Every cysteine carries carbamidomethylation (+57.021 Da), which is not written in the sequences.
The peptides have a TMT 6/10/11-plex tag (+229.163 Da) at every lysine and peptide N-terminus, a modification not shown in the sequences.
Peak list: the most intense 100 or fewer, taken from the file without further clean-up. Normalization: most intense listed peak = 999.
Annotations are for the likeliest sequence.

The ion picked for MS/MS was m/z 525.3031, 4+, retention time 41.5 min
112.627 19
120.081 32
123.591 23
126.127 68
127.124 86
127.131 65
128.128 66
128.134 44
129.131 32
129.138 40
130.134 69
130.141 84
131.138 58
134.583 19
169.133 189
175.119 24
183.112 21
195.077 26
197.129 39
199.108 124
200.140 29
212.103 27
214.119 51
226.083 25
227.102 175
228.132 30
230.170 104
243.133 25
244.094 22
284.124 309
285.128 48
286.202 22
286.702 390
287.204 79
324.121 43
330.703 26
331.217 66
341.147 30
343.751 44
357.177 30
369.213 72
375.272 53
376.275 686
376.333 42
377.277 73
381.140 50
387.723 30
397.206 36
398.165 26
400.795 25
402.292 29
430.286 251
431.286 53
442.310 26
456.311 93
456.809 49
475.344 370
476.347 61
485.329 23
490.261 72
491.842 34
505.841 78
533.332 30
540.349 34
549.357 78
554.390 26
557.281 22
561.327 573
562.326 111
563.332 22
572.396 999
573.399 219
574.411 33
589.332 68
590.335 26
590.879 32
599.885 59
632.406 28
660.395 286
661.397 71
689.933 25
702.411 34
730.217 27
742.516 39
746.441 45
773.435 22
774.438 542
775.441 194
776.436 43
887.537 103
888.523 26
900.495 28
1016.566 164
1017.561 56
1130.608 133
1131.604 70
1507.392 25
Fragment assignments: 126.127 = reporter ion, 127.124 = reporter ion, 127.131 = reporter ion, 128.128 = reporter ion, 128.134 = reporter ion, 129.131 = reporter ion, 129.138 = reporter ion, 130.134 = reporter ion, 130.141 = reporter ion, 131.138 = reporter ion, 169.133 = PV-CO internal, 197.129 = PV internal, 199.108 = PE-CO internal, 200.140 = NI-CO internal, 212.103 = NP internal, 214.119 = VN internal, 226.083 = EN-H2O internal, 227.102 = PE internal, 228.132 = NI internal, 230.170 = intact tag, 243.133 = IE internal, 244.094 = EN internal, 284.124 = PEG internal, 285.128 = PEG internal 13C, 286.702 = y3^2, 287.204 = y3^2 13C, 331.217 = b1, 341.147 = ENP internal, 357.177 = NIE internal, 376.275 = y1, 377.277 = y1 13C, 397.206 = PEGI internal, 398.165 = NPEG internal, 402.292 = a2, 430.286 = b2, 431.286 = b2 13C, 475.344 = y2, 476.347 = y2 13C, 533.332 = a3, 554.390 = y3-H2O, 561.327 = b3, 562.326 = b3 13C, 563.332 = b3 13C2, 572.396 = y3, 573.399 = y3 13C, 660.395 = b4, 661.397 = b4 13C, 746.441 = a5, 774.438 = b5, 775.441 = b5 13C, 1016.566 = b7, 1017.561 = b7 13C, 1130.608 = b8, 1131.604 = b8 13C
Sequence: TVMVNIENPEGIPVK
P(correct): 0.99
Calculated mass: 2097.1910 Da | Precursor mass error: -3.6 ppm | Bonds covered: 10 of 14 | Source protein: Complement C3 (C3, P01024)

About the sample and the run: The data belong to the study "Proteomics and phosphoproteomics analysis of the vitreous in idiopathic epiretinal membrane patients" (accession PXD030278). Sample origin: Homo sapiens. Protease: trypsin. Instrument: Orbitrap Exploris 480, HCD.